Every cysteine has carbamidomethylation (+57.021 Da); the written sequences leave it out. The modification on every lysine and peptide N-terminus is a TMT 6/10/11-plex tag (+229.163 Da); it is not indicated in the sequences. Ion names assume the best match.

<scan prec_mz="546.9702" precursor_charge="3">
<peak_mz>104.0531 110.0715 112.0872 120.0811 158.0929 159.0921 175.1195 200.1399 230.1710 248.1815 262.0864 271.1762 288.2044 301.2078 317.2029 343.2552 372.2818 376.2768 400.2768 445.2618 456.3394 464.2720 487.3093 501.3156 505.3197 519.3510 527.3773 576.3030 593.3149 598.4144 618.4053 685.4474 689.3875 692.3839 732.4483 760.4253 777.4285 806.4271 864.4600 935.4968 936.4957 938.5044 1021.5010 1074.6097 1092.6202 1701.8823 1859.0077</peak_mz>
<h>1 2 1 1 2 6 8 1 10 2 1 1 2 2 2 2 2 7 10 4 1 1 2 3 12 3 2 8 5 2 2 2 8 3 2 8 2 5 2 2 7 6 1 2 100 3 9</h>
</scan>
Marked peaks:
376.28 → y1 +K
505.32 → y2 +E
618.41 → y3 +I
732.45 → y4 +N
317.20 → b1 +S
445.26 → b2 +Q
576.30 → b3 +M
689.39 → b4 +L
760.43 → b5 +A
1021.50 → b7 +M[Oxidation]N
487.31 → y2-18
104.05 → M immonium
230.17 → intact tag
Suggested sequence: SQMLAM[Oxidation]NIEK
Confidence: confident, 99%
Lower-ranked matches: none
PTMs: oxidation on M6
Formula: C64[13C]8H125N15[15N]2O21S2
Cleavages seen: 9 of 9
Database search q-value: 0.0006
From protein: Eukaryotic translation initiation factor 3 subunit E (EIF3E, P60228)
Taxon: Homo sapiens
Residues whose order the peaks leave open: none

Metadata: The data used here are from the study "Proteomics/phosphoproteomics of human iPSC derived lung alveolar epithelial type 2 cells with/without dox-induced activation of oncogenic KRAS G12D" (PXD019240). Source organism: Homo sapiens. The sample: strain: iPSC line with NKX2-1 GFP and SFTPC tdTomato reporters; material: iPSC-derived alveolar epithelial type 2 cells; genotype: doxycycline-inducible KRAS G12D in AAVS1; extract: whole proteome; tmt mix: doxycycline vs vehicle. Digestion was done with trypsin. Measurements were performed with Q Exactive HF-X as the instrument. These are deconvoluted peaks, so an ion of higher charge, the precursor included, can appear at its 1+ m/z.